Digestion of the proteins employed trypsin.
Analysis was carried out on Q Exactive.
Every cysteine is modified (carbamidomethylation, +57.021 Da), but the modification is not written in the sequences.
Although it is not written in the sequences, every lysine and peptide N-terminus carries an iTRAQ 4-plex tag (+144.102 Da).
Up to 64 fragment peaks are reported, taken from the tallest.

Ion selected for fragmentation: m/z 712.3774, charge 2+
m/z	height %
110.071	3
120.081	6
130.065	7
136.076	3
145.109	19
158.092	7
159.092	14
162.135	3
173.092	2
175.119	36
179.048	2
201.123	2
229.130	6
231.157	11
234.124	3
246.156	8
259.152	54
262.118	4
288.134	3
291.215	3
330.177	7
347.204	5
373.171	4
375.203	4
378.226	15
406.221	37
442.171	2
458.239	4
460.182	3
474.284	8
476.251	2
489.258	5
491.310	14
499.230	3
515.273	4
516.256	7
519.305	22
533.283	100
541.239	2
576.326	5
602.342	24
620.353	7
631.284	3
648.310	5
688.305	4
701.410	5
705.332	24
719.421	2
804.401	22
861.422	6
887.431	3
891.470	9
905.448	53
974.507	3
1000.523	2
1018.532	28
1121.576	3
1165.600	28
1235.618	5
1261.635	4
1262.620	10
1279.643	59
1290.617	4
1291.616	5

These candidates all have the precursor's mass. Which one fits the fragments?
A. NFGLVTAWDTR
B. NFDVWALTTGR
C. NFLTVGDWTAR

Final answer: C, NFLTVGDWTAR.

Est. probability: 99%
Peak assignments: y4 at 533.283; b1 at 259.152; y8 at 905.448; b2 at 406.221; y1 at 175.119; y10 at 1165.600; y9 at 1018.532; b4-H2O at 602.342; y6 at 705.332; y7 at 804.401; b3 at 519.305; intact tag at 145.109; a2 at 378.226; a3 at 491.310; imm W at 159.092; a1 at 231.157; b7 at 891.470; y2 at 246.156; y1-NH3 at 158.092; y3-NH3 at 330.177; y4-NH3 at 516.256; b4 at 620.353; y2-NH3 at 229.130; imm F at 120.081; y3 at 347.204; b5-H2O at 701.410; y5 at 648.310; y4-H2O at 515.273; y6-NH3 at 688.305; internal-TVGD at 373.171; y8-H2O at 887.431; internal-GDWT at 460.182; y5-NH3 at 631.284; internal-WT at 288.134; b5 at 719.421; internal-TV at 201.123; y9-H2O at 1000.523; internal-TA at 173.092